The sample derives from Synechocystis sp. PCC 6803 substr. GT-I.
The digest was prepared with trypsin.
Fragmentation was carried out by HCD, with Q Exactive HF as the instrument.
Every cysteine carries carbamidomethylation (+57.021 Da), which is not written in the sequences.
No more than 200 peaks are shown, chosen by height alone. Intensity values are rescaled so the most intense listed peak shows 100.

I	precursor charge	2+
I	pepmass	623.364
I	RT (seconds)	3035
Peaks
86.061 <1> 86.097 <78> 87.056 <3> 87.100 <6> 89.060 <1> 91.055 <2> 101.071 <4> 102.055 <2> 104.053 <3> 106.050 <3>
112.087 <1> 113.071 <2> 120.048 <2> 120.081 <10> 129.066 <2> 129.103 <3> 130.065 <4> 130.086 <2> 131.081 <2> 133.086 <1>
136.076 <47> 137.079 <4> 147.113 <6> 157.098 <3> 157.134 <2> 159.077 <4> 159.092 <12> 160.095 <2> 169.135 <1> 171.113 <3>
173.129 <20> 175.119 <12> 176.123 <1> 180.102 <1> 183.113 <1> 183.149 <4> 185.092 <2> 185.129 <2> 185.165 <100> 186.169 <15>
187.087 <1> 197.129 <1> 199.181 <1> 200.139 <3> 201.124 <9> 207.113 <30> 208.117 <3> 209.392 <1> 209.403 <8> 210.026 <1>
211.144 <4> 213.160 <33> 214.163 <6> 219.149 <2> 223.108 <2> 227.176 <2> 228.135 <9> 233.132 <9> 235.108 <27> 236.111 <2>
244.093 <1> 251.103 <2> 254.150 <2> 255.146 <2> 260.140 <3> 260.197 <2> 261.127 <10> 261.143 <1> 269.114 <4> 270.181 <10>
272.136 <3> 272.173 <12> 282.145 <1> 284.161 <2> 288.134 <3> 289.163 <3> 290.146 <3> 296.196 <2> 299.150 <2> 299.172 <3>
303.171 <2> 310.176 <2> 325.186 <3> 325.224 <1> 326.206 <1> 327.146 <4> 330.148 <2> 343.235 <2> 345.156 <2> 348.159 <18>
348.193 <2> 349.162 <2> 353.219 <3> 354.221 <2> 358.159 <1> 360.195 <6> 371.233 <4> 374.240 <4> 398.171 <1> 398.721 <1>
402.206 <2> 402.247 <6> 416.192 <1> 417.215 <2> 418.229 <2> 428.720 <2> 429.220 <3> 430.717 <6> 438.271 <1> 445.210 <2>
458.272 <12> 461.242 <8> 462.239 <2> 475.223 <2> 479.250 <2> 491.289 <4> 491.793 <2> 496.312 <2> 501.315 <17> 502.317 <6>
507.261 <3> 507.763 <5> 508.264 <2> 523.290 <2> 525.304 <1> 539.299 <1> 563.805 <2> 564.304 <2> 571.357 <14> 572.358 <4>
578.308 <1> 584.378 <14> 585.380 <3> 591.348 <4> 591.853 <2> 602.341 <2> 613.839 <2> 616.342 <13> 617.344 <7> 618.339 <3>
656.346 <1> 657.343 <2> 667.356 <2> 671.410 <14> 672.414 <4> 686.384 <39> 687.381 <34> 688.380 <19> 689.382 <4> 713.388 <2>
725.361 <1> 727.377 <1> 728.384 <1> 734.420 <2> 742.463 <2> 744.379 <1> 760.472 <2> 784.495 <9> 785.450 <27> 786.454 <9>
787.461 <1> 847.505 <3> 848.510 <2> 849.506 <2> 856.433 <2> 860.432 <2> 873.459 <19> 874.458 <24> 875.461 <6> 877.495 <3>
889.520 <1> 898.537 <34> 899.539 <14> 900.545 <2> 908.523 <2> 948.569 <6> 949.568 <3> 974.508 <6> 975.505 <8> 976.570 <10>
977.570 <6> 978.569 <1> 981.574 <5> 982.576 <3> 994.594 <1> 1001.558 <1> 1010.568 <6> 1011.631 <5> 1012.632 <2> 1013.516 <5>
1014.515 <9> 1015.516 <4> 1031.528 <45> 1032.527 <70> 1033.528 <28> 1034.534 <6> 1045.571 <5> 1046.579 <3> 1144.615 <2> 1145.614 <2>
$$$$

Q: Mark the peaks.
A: 86.097: Imm-L/I, 87.056: Imm-N, 87.100: Imm-L/I isotope, 129.103: y1-H2O, 130.086: y1-NH3, 136.076: Imm-Y, 137.079: Imm-Y isotope, 147.113: y1, 207.113: a2, 208.117: a2 isotope, 235.108: b2, 236.111: b2 isotope, 260.197: y2, 299.172: internal ALN, 325.186: internal PIN, 348.193: b3, 374.240: y3, 438.271: internal PINL, 445.210: b4-NH3, 462.239: b4, 584.378: y5, 585.380: y5 isotope, 671.410: y6, 672.414: y6 isotope, 784.495: y7, 898.537: y8, 899.539: y8 isotope, 900.545: y8 2nd isotope, 994.594: y9-NH3, 1011.631: y9, 1012.632: y9 isotope

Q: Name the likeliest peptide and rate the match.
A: YALNLSPINLK
Conf.: 0.99
Probably mixed in: VIGTWADVLNR (2+, m/z 622.34): 175.119: y1, 213.160: b2, 270.181: b3, 289.163: y2, 402.247: y3, 501.315: y4, 616.342: y5, 687.381: y6, 873.459: y7, 974.508: y8, 1031.528: y9, 1144.615: y10